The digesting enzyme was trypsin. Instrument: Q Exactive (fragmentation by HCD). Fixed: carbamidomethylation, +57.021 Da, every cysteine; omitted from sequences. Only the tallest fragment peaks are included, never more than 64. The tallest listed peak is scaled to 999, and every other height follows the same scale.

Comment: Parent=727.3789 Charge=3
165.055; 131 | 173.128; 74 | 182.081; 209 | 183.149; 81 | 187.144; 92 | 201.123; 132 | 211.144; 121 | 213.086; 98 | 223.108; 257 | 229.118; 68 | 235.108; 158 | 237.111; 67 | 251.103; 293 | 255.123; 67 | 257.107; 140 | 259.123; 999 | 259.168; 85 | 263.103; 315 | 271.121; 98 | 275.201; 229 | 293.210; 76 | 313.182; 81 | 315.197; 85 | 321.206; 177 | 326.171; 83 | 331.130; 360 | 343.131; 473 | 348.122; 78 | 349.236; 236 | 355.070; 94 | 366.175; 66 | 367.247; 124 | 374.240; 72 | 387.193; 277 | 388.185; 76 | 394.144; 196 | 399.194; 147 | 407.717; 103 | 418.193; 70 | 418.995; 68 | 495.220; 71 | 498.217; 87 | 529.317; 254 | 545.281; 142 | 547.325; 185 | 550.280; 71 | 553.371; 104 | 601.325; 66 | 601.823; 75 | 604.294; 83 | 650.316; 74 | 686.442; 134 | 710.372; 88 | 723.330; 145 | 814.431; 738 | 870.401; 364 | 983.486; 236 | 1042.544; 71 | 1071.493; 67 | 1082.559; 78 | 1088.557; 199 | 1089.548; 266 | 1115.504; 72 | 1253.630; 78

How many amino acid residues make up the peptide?
20 residues long.

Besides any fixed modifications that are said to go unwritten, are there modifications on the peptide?
No reportable modification.

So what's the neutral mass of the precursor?
Evaluating 3 × (m/z − 1.00728) gives 2179.115 Da.

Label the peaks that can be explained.
  366.18 b3
  374.24 y4
  407.72 y8(2+)
  495.22 b4
  604.29 y6
  723.33 b6
  814.43 y8
  870.40 b7
  983.49 b8
  1082.56 b9

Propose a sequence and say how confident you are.
1. EHVEVEFIVGNIPIDDGIGK [secure]

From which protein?
Probable alpha-mannosidase At5g13980 (At5g13980, Q8LPJ3, Arabidopsis thaliana), residues 701 to 720 (shared; other genes: 4).

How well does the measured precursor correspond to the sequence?
The calculated m/z equals 727.3793; accordingly, the error equals -0.6 ppm.